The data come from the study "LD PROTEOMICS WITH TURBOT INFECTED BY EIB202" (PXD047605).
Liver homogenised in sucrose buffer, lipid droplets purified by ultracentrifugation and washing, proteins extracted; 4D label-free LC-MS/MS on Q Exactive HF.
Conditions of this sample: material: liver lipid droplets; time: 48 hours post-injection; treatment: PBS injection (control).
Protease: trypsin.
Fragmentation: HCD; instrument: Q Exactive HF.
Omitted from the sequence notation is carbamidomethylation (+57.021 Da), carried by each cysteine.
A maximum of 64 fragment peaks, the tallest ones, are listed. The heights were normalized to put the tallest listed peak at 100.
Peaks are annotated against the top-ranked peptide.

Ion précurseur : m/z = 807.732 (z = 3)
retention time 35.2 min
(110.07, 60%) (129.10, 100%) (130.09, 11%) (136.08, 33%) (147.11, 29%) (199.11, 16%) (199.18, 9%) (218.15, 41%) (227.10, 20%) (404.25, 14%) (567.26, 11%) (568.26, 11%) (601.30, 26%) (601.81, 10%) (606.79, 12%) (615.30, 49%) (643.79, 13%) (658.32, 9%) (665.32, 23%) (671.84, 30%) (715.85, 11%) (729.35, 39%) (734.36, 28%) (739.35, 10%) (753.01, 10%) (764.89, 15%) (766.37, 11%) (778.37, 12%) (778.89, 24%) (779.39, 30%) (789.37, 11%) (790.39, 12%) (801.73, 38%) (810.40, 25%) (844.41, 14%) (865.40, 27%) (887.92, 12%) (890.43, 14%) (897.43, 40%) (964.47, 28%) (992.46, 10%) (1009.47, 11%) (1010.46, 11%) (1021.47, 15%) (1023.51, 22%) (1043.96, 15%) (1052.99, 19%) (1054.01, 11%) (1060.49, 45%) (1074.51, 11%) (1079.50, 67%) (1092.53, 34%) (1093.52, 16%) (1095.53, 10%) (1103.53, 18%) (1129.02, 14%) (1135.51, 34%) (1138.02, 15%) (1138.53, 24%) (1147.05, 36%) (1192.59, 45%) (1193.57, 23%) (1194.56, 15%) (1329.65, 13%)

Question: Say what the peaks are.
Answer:
  110.07 Imm-H
  129.10 y(1)-H2O
  130.09 y(1)-NH3
  147.11 y(1)
  199.11 b(2)-NH3
  218.15 y(2)
  404.25 y(4)
  606.79 b(11)-NH3^2+
  615.30 b(11)^2+
  665.32 y(12)^2+
  671.84 b(12)^2+
  715.85 y(13)^2+
  729.35 b(13)^2+
  734.36 y(7)
  766.37 y(14)^2+
  778.89 b(14)^2+
  779.39 b(14)^2+ 13C
  801.73 prec-H2O^3+
  844.41 b(15)^2+
  865.40 y(8)
  887.92 b(16)^2+
  890.43 b(8)
  964.47 y(9)
  1009.47 b(18)^2+
  1023.51 y(19)^2+
  1043.96 b(19)-H2O^2+
  1052.99 b(19)^2+
  1074.51 b(10)-H2O
  1079.50 y(10)
  1092.53 b(10)
  1093.52 b(20)-H2O^2+
  1103.53 y(20)^2+
  1129.02 b(21)-H2O^2+
  1138.02 b(21)^2+
  1138.53 y(21)-NH3^2+
  1147.05 y(21)^2+
  1192.59 y(11)
  1329.65 y(12)

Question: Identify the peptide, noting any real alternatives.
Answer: KSCSSNLLTTHLDVMSQDSVAK
Probability correct: 0.99
Other contenders: none found

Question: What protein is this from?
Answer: Dehydrogenase/reductase 9 (DHRS9, A0A2U9AVC4), residues 71 to 92.

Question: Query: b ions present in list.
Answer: b8, b10, b11, b12, b13, b14, b15, b16, b18, b19 and b21.

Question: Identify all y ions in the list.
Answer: y1, y2, y4, y7, y8, y9, y10, y11, y12, y13, y14, y19, y20 and y21.

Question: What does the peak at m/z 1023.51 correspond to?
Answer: m/z 1023.51 is y(19)^2+: the last 19 residues (SSNLLTTHLDVMSQDSVAK), charge 2+.